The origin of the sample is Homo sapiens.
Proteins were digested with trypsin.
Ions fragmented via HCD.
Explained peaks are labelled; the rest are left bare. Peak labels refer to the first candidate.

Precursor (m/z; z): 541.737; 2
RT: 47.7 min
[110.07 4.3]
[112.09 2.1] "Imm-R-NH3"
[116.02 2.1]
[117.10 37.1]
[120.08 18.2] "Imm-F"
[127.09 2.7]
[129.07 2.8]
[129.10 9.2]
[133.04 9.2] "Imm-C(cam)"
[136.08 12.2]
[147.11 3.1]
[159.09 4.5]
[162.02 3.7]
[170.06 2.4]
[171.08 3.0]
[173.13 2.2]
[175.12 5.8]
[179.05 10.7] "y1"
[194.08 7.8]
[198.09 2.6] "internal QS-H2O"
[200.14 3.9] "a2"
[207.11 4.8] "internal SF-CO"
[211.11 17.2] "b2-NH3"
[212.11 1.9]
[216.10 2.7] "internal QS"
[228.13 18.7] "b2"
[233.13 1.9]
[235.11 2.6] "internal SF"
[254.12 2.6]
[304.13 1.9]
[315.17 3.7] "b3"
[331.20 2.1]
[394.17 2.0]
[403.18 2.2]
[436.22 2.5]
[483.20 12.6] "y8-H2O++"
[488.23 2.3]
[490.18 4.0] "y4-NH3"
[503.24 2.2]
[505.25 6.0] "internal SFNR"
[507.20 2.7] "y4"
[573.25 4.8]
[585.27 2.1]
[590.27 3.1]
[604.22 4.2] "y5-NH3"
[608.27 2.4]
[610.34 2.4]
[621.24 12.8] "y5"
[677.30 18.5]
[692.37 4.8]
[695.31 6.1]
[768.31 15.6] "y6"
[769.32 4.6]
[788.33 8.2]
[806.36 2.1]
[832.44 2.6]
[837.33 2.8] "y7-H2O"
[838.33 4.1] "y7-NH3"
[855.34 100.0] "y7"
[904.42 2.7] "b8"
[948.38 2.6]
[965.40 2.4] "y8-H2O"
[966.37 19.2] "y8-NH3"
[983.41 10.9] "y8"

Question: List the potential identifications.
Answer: VQSFNRGDC(cam)
Probability correct: 0.99